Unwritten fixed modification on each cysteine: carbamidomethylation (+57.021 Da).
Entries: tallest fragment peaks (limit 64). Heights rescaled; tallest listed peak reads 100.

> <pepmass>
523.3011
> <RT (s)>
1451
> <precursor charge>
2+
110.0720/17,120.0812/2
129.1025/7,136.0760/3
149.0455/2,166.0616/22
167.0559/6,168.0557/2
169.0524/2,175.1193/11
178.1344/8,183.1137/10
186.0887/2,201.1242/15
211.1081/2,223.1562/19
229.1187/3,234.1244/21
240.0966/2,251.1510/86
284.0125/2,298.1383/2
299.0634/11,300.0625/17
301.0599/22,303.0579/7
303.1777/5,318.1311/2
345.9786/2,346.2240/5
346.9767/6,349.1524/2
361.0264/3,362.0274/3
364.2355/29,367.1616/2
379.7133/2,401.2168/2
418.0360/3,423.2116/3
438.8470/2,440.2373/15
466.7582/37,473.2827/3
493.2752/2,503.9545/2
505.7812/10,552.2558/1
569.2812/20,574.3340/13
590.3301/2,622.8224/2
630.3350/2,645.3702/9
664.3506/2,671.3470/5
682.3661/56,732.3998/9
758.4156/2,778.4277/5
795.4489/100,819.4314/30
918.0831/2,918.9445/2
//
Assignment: LHLIQ(deam)HQR
Certainty: uncertain
Runners-up: IHLIQ(deam)HQR [uncertain]
I/L variants: identical fragment masses.
Fragment ions for the first candidate:
Imm-H 110.07
y1 175.12
a2 223.16
b2 251.15
y2 303.18
b3-18 346.22
b3 364.24
y3-17 423.21
y3 440.24
y7^2+ 466.76
HLIQ(deam) internal 493.28
y4-17 552.26
y4 569.28
y5 682.37
y6-17 778.43
y6 795.45

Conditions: Species of origin: Homo sapiens. Peptides were generated by digestion with trypsin. The fragmentation method was HCD.